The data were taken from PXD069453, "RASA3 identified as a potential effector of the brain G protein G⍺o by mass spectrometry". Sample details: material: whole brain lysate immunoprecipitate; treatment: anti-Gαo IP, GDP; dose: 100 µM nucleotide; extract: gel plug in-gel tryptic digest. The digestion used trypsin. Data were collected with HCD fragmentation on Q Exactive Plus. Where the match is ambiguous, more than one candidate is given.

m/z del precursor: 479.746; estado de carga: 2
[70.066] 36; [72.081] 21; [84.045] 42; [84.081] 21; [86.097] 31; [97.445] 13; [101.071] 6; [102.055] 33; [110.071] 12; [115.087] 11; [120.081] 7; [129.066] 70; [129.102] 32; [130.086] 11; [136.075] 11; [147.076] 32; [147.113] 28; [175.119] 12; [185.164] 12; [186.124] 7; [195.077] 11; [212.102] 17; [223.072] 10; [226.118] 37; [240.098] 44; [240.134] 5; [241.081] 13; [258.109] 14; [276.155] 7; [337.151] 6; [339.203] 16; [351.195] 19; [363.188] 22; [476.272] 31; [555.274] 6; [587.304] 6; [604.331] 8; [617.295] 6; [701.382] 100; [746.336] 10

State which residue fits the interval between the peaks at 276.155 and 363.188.
Observed 87.033, residue mass 87.032, matched to serine (S).

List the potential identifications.
#1 EQPQLSEK, probability 0.99

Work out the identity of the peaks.
| m/z | ion |
|---|---|
| 147.113 | y1 |
| 276.155 | y2 |
| 363.188 | y3 |
| 476.272 | y4 |
| 604.331 | y5 |
| 701.382 | y6 |
| 351.195 | y6²⁺ |
| 258.109 | b2 |
| 129.102 | y1-H2O |
| 130.086 | y1-NH3 |
| 587.304 | y5-NH3 |
| 240.098 | b2-H2O |
| 241.081 | b2-NH3 |
| 337.151 | b3-H2O |
| 102.055 | a1 |
| 226.118 | internal QP |
| 339.203 | internal PQL |
| 555.274 | internal PQLSE |
| 70.066 | imm P |
| 84.045 | imm E-H2O |
| 84.081 | imm K-NH3 |
| 86.097 | imm L/I |
| 101.071 | imm Q |

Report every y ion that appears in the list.
y1, y2, y3, y4, y5 and y6.

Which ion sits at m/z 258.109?
mz=258.109; ion=b2; description=the first 2 residues (EQ), charge 1+

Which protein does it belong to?
G protein-regulated inducer of neurite outgrowth 1 (Gprin1, Q3UNH4), residues 588 to 595.